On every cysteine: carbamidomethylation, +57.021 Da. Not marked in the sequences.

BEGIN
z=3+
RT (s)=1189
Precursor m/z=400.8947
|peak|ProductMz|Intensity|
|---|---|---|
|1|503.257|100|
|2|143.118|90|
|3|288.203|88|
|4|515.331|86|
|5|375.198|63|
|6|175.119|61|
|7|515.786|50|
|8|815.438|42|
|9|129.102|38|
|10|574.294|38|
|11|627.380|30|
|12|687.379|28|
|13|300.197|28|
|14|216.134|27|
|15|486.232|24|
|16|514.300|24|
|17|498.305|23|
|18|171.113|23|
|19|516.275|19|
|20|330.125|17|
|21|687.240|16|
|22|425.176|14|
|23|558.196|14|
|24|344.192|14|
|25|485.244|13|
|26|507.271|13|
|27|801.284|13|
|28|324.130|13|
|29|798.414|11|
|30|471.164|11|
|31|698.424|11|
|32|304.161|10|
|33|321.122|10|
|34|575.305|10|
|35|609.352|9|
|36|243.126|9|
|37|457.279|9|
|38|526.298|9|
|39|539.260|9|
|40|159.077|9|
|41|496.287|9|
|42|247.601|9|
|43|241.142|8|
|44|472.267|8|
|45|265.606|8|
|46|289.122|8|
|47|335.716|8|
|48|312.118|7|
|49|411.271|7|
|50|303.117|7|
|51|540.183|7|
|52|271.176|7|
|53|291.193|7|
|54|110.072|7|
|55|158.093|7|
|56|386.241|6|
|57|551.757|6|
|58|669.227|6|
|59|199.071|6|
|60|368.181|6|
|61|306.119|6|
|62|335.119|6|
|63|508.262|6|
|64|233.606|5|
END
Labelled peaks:
ion	m/z
y1 +R	175.119
y2 +E	304.161
y3 +A	375.198
y4 +Q	503.257
y5 +A	574.294
y6 +L	687.379
y6^2+	344.192
y7 +Q	815.438
y8^2+ +K	472.267
y9^2+ +S	515.786
b2 +GL	171.113
b4 +SK	386.241
b5 +Q	514.300
b6 +L	627.380
b7 +A	698.424
y1-NH3	158.093
y4-H2O	485.244
y4-NH3	486.232
y4-H2O^2+	243.126
y7-NH3	798.414
y9-NH3^2+	507.271
b5-H2O	496.287
a2	143.118
int SK	216.134
int LSKQ	457.279
Match: GLSKQLAQAER
Match probability: 99%
Theoretical neutral mass: 1199.6622 Da | Explained intensity: 56% | Order not shown by the fragments: G1-L2

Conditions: Conditions of this sample: run type: standard. For these spectra the fragmentation method was HCD. Origin: chemical peptide synthesis.